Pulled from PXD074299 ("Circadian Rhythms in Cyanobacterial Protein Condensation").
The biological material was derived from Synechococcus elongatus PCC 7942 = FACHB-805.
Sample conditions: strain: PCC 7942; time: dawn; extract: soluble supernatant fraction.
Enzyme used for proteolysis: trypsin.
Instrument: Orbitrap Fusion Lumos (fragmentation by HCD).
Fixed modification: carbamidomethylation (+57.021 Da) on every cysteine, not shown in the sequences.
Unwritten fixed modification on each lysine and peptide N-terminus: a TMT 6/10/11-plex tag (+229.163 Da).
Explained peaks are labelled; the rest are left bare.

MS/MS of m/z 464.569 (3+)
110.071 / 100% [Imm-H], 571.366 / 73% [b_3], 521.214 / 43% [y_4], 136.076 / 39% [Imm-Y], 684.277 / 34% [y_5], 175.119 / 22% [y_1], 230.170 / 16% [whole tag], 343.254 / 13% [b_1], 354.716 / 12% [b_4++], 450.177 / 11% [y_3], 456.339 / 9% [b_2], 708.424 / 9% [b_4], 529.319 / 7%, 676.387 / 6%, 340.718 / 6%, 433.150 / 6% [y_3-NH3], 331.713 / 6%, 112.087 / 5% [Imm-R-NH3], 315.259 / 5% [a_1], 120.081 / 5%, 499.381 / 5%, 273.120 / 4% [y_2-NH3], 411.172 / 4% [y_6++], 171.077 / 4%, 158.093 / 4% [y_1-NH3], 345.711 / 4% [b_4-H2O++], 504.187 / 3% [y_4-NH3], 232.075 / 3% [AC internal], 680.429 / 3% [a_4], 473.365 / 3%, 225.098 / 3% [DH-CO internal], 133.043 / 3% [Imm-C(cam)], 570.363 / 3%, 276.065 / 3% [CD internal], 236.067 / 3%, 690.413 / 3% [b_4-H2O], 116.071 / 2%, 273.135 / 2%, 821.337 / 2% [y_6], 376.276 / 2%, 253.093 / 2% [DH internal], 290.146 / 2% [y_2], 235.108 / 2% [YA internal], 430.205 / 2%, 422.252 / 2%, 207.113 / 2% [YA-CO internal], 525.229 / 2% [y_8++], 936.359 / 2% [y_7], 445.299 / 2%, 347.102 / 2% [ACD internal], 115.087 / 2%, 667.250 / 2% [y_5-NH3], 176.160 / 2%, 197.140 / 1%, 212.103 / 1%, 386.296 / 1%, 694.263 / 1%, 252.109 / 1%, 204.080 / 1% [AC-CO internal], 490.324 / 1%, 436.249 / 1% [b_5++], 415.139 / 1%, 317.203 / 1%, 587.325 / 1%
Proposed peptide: LLDHYACDR
How sure: 99%
Molecular formula: C57[13C]4H95N16[15N]O18S; Monoisotopic mass: 1390.6866 Da; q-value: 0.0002; Protein's organism: Synechococcus elongatus; Residues the ladder does not order: none